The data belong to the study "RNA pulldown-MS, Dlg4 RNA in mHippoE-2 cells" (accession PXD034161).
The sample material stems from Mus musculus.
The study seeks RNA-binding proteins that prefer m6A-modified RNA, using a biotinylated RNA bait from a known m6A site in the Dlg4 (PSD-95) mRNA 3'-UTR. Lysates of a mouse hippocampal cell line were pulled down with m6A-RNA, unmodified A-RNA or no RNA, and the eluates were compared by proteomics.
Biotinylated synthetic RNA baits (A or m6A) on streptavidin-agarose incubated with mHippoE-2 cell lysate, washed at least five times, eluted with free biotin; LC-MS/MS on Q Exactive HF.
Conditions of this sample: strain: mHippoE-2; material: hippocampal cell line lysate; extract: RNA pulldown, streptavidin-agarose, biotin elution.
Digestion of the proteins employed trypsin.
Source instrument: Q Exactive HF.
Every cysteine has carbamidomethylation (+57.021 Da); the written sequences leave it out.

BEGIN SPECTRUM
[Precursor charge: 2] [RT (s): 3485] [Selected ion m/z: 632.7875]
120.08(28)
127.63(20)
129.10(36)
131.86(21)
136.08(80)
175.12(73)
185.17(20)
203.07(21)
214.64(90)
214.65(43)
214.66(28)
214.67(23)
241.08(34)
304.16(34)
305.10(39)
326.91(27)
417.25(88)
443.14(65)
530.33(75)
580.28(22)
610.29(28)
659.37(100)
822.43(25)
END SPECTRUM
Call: [Gln->pyro-Glu]-QESDYEILER (very strong)
Chemical formula: C54H81N13O22
Calculated mass: 1263.5619 Da
Matched intensity: 58%
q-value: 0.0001
Protein: Isoleucine--tRNA ligase, cytoplasmic (Iars1, Q8BU30)
Location: 269-278
Observed mass: 1263.560 Da
Marked peaks: 659.37 [y5], 417.25 [y3], 136.08 [immonium Y], 530.33 [y4], 175.12 [y1], 443.14 [b4], 241.08 [b2], 304.16 [y2], 822.43 [y6], 203.07 [internal-SD]